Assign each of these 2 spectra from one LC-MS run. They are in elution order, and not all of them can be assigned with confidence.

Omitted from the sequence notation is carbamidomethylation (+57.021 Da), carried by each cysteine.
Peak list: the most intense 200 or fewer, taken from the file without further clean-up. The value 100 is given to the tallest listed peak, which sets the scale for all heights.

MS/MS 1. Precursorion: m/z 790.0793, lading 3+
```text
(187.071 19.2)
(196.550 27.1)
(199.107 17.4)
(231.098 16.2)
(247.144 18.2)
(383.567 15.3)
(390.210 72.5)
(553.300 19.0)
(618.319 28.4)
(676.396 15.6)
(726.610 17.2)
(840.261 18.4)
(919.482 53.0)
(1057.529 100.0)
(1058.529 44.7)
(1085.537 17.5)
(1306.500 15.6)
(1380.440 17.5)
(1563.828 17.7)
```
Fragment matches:
* 187.071 = b2
* 231.098 = int(TE)
* 390.210 = y4
* 553.300 = int(PENVI)
* 618.319 = y6
* 1057.529 = y10
* 1058.529 = y10 iso1
* 1085.537 = b10
Best candidate: GEALTEEIELLLPENVIDGSAR
Conf.: 60%
Also possible: other (40%)

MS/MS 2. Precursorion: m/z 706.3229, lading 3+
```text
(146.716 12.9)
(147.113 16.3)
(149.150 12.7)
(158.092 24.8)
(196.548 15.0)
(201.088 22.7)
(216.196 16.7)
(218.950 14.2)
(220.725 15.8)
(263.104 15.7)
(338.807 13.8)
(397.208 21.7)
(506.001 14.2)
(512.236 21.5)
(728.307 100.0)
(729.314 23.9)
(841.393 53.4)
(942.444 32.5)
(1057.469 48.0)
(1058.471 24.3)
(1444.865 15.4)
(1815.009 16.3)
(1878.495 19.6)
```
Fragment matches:
* 147.113 = y1
* 158.092 = a2
* 201.088 = int(AE)
* 263.104 = int(FD)
* 397.208 = y3
* 512.236 = y4
* 728.307 = y6
* 729.314 = y6 iso1
* 841.393 = y7
* 942.444 = y8
* 1057.469 = y9
* 1058.471 = y9 iso1
Best candidate: NAFDDAIAELDTLSEDSYK
Conf.: 90%
Share of listed intensity explained: 71% | Backbone bonds with an ion: 7 of 18 | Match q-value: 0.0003 | Order taken from the database: N1-L10, S14-E15, S17-Y18

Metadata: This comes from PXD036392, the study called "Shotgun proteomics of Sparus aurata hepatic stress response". This sample is of Sparus aurata origin. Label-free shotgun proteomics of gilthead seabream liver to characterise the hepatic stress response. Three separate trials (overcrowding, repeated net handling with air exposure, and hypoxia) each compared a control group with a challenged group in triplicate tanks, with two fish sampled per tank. Digestion of the proteins employed trypsin. The instrument was Q Exactive.